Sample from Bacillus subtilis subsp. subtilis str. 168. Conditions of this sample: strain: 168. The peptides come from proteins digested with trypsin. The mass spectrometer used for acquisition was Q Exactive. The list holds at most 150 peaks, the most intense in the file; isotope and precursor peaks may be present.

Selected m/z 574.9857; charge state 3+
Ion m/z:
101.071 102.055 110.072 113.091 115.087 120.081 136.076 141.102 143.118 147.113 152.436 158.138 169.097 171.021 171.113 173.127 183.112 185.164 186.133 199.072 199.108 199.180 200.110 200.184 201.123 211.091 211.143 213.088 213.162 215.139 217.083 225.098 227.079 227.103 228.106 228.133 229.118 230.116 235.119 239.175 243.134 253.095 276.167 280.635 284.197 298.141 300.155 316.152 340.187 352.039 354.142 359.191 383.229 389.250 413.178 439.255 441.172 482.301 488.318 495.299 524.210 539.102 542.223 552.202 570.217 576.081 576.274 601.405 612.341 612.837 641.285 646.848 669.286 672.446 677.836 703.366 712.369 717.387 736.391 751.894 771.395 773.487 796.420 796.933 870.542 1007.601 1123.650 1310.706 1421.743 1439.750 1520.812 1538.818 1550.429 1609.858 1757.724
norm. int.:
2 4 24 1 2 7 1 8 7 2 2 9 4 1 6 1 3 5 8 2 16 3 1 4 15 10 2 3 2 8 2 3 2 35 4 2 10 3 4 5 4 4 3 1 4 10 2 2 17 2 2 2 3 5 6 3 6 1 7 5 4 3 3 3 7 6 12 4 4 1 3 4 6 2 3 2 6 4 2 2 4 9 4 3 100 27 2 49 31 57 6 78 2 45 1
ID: LAVQSTDHPTALVLTR as its M+1 isotope
Confidence in the match: 0.50
Next best: LAVQ(deam)STDHPTALVLTR (0.40)
A deamidated peptide is hard to tell from a heavier isotope of the unmodified one.
Taxon: Bacillus subtilis
What each peak is, taking the likeliest candidate: 101.071: Q immonium | 110.072: H immonium | 276.167: y2 | 284.197: b3 | 354.142: int(TDH) | 383.229: int(PTAL) | 389.250: y3 | 441.172: int(STDH) | 482.301: int(PTALV) | 488.318: y4 | 495.299: y9-H2O++ | 601.405: y5 | 612.341: y11++ | 646.848: y12-H2O++ | 672.446: y6 | 773.487: y7 | 796.420: y15-NH3++ | 870.542: y8 | 1007.601: y9 | 1310.706: y12 | 1421.743: y13-NH3 | 1520.812: y14-NH3